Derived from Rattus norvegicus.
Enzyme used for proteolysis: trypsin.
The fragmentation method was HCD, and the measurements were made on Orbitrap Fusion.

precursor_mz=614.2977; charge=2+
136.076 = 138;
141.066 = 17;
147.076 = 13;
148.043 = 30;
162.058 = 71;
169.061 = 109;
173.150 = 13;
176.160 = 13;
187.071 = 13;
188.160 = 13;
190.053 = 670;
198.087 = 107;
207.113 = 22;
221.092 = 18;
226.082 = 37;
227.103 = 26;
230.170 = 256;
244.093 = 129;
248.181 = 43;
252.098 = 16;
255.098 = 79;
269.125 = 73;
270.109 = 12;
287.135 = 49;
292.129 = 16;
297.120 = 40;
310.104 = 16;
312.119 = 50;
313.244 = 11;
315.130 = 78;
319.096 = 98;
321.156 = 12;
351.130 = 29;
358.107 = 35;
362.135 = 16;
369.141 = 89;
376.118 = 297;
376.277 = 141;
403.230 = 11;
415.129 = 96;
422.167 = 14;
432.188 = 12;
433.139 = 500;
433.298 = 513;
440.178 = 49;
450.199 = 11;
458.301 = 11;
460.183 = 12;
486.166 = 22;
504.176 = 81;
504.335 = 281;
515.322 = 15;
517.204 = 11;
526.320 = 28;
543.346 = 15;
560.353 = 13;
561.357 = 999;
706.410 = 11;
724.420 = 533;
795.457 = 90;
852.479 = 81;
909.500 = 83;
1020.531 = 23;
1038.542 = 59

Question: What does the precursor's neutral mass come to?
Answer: It is 1226.581 Da, since (m/z − 1.00728) × 2 gives that value.

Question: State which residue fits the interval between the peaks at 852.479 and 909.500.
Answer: The gap is 57.021, which matches glycine (G), residue mass 57.021.

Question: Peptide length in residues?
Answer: 10 residues.

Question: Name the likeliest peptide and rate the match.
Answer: (+42.01)-M(+15.99)EGGAYGAGK(+229.16)
Confidence in the match: almost certain, 99%

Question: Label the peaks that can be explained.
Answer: Y immonium at 136.08; a1 at 162.06; internal-EG-H2O at 169.06; internal-EG at 187.07; b1 at 190.05; internal-YG at 221.09; internal-EGG-H2O at 226.08; whole tag at 230.17; internal-EGG at 244.09; b2-CH4SO at 255.10; internal-GAY at 292.13; b3-CH4SO at 312.12; internal-EGGA at 315.13; b2 at 319.10; b3-H2O at 358.11; b4-CH4SO at 369.14; b3 at 376.12; y1 at 376.28; b4-H2O at 415.13; b4 at 433.14; y2 at 433.30; b5-CH4SO at 440.18; b5-H2O at 486.17; b5 at 504.18; y3 at 504.34; y4-H2O at 543.35; y4 at 561.36; y5 at 724.42; y6 at 795.46; y7 at 852.48; y8 at 909.50; y9-H2O at 1020.53; y9 at 1038.54

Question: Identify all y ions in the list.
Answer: y1, y2, y3, y4, y5, y6, y7, y8 and y9.